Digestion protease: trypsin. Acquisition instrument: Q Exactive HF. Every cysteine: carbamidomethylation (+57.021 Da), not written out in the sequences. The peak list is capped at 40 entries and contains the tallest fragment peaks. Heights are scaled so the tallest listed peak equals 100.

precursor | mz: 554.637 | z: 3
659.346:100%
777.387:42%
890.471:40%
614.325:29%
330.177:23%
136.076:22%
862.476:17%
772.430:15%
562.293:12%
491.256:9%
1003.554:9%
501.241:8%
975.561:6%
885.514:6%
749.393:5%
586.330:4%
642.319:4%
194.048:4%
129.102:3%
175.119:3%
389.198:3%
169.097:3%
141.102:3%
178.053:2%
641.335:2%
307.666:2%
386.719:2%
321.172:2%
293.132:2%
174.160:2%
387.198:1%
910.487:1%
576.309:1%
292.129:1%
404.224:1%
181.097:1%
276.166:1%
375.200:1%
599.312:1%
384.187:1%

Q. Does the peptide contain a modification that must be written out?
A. No modifications to list.

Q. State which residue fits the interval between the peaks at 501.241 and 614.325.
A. The gap comes to 113.084. The residue that fits is leucine or isoleucine (L/I), residue mass 113.084.

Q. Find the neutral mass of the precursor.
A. In daltons, 1660.889, from (m/z − 1.00728) × 3.

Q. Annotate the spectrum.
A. 175.119: y1, 276.166: y2, 404.224: y3, 491.256: y4, 562.293: y5, 659.346: y6, 330.177: y6++, 772.430: y7, 386.719: y7++, 885.514: y8, 387.198: b3, 501.241: b4, 614.325: b5, 307.666: b5++, 777.387: b6, 389.198: b6++, 890.471: b7, 1003.554: b8, 586.330: b10++, 641.335: y6-H2O, 642.319: y6-NH3, 321.172: y6-H2O++, 749.393: a6, 862.476: a7, 975.561: a8, 141.102: internal PA-CO, 169.097: internal PA, 384.187: internal PASQ, 136.076: imm(Y)

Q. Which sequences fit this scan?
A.
1. RTENLYILPASQTR (0.99)

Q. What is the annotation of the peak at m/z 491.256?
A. m/z 491.256 is y4: the last 4 residues (SQTR), charge 1+.

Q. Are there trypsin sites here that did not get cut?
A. It contains 1, located after R1.

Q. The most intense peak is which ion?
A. The identity of the m/z 659.346 peak is y6: the last 6 residues (PASQTR), charge 1+.